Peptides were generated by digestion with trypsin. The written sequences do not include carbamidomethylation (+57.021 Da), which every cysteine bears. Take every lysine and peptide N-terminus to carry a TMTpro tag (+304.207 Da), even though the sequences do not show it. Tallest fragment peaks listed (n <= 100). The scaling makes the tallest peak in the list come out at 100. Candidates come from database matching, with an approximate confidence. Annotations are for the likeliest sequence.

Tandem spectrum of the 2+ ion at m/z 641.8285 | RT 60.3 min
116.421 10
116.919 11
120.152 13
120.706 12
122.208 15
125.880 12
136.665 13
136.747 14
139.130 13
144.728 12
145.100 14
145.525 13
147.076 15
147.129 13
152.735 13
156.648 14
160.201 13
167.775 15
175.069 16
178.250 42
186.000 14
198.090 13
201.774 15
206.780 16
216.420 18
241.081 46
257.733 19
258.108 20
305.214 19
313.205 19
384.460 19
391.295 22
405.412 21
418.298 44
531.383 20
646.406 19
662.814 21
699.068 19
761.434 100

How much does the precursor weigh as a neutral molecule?
In daltons, 1281.642, from (m/z − 1.00728) × 2.

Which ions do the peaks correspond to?
y1 +Q at 147.076 | b1 +I at 418.298 | b2 +I at 531.383 | b3 +D at 646.406 | b4 +D at 761.434 | y2-18 at 258.108 | cleaved tag at 305.214

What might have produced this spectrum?
- IIDDM(+15.99)VEQ, 0.98

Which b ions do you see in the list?
b1, b2, b3 and b4.

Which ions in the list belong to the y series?
y1.

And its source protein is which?
Mucin-7 (MUC7, Q8TAX7), residues 370 to 377.

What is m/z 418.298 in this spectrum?
That peak, m/z 418.298, is b1: the first residue (I), charge 1+.